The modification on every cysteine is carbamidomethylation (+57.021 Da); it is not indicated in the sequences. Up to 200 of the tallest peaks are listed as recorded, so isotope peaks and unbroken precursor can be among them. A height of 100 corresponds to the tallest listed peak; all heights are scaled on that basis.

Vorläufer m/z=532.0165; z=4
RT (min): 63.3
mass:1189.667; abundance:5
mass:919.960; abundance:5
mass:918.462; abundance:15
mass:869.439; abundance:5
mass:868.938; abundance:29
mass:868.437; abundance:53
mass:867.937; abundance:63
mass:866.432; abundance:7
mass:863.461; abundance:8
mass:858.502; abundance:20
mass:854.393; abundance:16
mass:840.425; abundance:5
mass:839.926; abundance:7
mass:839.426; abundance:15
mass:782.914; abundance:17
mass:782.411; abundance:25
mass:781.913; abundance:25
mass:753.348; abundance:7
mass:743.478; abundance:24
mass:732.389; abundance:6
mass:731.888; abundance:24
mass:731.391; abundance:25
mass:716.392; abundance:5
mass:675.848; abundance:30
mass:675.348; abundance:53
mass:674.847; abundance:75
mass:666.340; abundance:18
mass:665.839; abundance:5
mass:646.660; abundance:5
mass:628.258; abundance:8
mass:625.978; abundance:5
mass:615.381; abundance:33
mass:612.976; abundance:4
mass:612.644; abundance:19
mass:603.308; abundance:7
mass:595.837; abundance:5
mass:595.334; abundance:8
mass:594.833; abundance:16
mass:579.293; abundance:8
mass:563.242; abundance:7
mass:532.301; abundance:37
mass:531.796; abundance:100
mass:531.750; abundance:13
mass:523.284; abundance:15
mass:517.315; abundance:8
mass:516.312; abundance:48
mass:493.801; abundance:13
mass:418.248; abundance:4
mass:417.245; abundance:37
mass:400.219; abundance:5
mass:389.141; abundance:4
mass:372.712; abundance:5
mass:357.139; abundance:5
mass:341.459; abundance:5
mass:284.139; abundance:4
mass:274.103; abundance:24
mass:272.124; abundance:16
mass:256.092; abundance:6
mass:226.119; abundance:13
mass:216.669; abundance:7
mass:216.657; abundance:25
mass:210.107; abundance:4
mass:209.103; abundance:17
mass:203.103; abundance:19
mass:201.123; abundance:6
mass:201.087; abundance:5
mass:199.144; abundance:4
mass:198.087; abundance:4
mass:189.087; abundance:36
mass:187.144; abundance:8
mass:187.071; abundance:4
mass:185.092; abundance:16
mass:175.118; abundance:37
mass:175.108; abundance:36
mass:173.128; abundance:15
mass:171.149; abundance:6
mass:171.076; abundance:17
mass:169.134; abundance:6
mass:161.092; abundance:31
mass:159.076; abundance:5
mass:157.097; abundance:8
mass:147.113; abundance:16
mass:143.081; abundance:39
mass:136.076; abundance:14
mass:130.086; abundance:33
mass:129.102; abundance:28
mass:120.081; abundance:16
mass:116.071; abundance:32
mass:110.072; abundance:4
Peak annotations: 175.118 is y1, 417.245 is y3, 516.312 is y4, 615.381 is y5, 743.478 is y6, 858.502 is y7, 493.801 is y8^2+, 594.833 is y10^2+, 674.847 is y11^2+, 731.391 is y12^2+, 781.913 is y13^2+, 839.426 is y14^2+, 867.937 is y15^2+, 918.462 is y16^2+, 612.644 is y16^3+, 189.087 is b2, 400.219 is y3-NH3, 665.839 is y11-H2O^2+, 666.340 is y11-NH3^2+, 171.076 is b2-H2O, 272.124 is b3-H2O, 161.092 is a2, 159.076 is int. TG, 171.149 is int. VV-CO, 175.108 is int. TT-CO, 185.092 is int. TT-H2O, 199.144 is int. VV, 203.103 is int. TT, 256.092 is int. TGD-H2O, 274.103 is int. TGD, 418.248 is y3 isotope, 517.315 is y4 isotope, 595.334 is y10^2+ isotope, 595.837 is y10^2+ 2nd isotope, 612.976 is y16^3+ isotope, 675.348 is y11^2+ isotope, 675.848 is y11^2+ 2nd isotope, 731.888 is y12^2+ isotope, 732.389 is y12^2+ 2nd isotope, 782.411 is y13^2+ isotope, 782.914 is y13^2+ 2nd isotope, 839.926 is y14^2+ isotope, 840.425 is y14^2+ 2nd isotope, 868.437 is y15^2+ isotope, 868.938 is y15^2+ 2nd isotope, 869.439 is y15^2+ 3rd isotope
Proposed sequence: STTTGDTLCSDKDKVVLER
Estimated confidence: 0.99
Error: +0.0 ppm; Explained intensity: 63%; Bond coverage: 15 of 18; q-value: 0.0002; Observed mass: 2124.037 Da

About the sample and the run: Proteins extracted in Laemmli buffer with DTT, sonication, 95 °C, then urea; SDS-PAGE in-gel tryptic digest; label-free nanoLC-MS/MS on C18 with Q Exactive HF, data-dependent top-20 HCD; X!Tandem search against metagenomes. Conditions of this sample: organism: microbial mat metagenome (Epsilon- and Gammaproteobacteria); material: filamentous microbial biofilm; setting: shallow-water marine gas vent, about 3 m depth; extract: total protein, Laemmli buffer and urea, in-gel trypsin digest; method: label-free nanoLC-MS/MS, C18, Q Exactive HF, data-dependent acquisition. Digestion: trypsin.